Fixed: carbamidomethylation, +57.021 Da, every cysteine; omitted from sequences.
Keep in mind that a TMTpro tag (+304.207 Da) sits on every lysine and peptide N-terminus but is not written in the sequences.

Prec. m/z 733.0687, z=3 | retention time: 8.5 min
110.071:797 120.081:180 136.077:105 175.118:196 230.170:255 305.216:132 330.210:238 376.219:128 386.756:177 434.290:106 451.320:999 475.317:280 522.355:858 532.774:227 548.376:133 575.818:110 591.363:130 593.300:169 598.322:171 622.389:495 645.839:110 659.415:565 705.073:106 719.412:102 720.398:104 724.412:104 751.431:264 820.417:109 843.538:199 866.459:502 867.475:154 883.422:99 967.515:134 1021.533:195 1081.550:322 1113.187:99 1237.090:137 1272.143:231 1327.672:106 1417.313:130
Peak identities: 451.32 -> y1, 522.36 -> y2, 659.42 -> y3, 330.21 -> y3++, 386.76 -> y4++, 843.54 -> y5, 475.32 -> b2, 622.39 -> b3, 751.43 -> b4, 866.46 -> b5, 967.52 -> b6, 1081.55 -> b7, 434.29 -> y1-NH3, 110.07 -> immonium H, 120.08 -> immonium F, 305.22 -> intact tag
Assignment: GLFEDTNLCAIHAK
Estimated confidence: confident
PTMs: only the fixed ones
Molecular formula: C85[13C]14H159N21[15N]4O28S
Calculated mass: 2196.1858 Da
Precursor error: -0.7 ppm
Explained intensity: 65%
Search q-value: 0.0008
Observed mass: 2196.184 Da
Termini: one end was not made by the enzyme

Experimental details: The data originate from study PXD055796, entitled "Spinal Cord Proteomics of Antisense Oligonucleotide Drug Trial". The sample was prepared from Homo sapiens. Sample details: run type: fraction series; material: spinal cord tissue; extract: high-pH reversed-phase peptide fraction; fraction: 06. The proteins were cleaved with trypsin. Recorded with HCD fragmentation (instrument: Orbitrap Astral).